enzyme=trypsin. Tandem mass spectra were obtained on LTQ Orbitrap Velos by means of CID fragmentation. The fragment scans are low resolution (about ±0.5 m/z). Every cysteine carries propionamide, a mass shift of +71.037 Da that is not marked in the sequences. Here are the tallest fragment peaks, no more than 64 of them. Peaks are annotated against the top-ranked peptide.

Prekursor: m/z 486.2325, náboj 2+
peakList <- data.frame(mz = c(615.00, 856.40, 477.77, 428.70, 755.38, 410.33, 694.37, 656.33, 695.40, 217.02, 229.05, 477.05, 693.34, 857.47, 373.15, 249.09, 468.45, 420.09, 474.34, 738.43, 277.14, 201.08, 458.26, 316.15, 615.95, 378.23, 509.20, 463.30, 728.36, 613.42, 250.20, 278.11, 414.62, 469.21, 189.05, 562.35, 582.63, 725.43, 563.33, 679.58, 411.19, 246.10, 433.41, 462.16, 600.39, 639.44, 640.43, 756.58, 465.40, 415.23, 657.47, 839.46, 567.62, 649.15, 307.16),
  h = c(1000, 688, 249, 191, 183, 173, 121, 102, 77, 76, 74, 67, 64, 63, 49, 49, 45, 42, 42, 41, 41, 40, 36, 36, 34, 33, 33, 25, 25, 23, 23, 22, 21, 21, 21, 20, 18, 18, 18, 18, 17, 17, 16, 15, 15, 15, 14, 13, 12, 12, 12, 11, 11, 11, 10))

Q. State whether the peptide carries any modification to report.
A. Modifications to report: none.

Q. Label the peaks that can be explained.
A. 509.20 (y4) | 656.33 (y5) | 755.38 (y6) | 378.23 (y6++) | 217.02 (b2) | 316.15 (b3) | 463.30 (b4) | 728.36 (b6) | 856.40 (b7) | 428.70 (b7++) | 738.43 (y6-NH3) | 189.05 (a2) | 657.47 (y5 isotope) | 857.47 (b7 isotope)

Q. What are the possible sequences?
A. SEVFHQQP [0.99]

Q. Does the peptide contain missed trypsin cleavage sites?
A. Missed cleavages: none.

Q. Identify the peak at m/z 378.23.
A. Identity of m/z 378.23: y6++ - the last 6 residues (VFHQQP), charge 2+.

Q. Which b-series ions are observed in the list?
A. b2, b3, b4, b6 and b7.